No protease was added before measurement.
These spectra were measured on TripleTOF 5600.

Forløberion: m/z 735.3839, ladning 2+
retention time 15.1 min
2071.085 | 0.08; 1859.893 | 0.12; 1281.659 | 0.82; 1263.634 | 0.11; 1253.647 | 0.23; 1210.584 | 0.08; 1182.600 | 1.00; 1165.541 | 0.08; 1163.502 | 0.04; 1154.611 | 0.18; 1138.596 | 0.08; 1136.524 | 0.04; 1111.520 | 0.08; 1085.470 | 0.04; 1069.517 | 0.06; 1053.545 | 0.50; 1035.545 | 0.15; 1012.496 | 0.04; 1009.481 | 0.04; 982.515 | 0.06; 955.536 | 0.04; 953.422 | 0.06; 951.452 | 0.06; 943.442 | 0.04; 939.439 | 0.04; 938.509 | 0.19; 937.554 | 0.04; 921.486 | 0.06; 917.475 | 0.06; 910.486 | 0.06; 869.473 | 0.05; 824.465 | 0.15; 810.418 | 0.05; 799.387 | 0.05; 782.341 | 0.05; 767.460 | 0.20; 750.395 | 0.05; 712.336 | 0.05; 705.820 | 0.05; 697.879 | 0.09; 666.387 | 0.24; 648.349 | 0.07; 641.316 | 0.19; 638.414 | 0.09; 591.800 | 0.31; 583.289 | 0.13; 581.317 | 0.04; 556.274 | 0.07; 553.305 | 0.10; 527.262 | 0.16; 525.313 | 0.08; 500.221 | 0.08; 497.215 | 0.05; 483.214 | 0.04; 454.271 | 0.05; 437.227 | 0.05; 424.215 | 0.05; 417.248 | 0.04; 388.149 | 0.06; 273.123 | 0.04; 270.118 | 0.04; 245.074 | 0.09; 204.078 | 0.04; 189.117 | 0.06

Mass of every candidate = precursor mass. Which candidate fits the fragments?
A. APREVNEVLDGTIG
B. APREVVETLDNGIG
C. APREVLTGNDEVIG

APREVLTGNDEVIG (C). b and y ions with a match: 6 for A, 6 for B and 15 for C.

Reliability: 0.99
Ions assigned:
b11: 1182.600
b12: 1281.659
b10: 1053.545
b11²⁺: 591.800
b6: 666.387
a12: 1253.647
b7: 767.460
b9: 938.509
b12²⁺: 641.316
b10²⁺: 527.262
b10-H2O: 1035.545
b8: 824.465
b11-NH3²⁺: 583.289
b12-H2O: 1263.634
b5: 553.305
b13²⁺: 697.879
a6: 638.414
a5: 525.313
b11-NH3: 1165.541
int. TGND: 388.149
y2: 189.117
b9-NH3: 921.486
y9: 917.475
b7-NH3: 750.395
b4-NH3: 437.227
int. TGN: 273.123
y4: 417.248